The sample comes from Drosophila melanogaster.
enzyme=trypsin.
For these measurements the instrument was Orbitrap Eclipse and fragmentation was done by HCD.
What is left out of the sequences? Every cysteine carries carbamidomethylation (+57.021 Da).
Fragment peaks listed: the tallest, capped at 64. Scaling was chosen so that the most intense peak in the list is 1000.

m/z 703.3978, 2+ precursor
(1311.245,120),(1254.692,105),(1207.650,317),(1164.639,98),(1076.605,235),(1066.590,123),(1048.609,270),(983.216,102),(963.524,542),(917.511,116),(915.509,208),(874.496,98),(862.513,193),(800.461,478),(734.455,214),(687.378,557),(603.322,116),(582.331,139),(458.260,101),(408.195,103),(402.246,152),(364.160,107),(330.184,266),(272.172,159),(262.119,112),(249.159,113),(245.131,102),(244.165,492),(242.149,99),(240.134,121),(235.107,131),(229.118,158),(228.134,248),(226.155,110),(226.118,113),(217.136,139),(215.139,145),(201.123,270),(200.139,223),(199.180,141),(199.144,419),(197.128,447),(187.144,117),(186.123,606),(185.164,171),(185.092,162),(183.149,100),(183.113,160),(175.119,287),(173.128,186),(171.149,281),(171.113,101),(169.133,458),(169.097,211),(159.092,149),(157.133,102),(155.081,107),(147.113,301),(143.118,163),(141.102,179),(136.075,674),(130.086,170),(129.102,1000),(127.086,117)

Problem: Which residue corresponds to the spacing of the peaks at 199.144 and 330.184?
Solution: A residue mass of 131.040, that of methionine (M), matches the observed gap of 131.040.

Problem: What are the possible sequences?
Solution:
1. VVMLYLGLDNIR - confident

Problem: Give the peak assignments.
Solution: {"175.12": "y1", "402.25": "y3", "687.38": "y6", "800.46": "y7", "963.52": "y8", "1076.61": "y9", "1207.65": "y10", "199.14": "b2", "330.18": "b3", "171.15": "a2", "408.20": "internal MLY", "136.08": "Imm-Y"}

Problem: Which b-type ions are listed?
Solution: b2 and b3.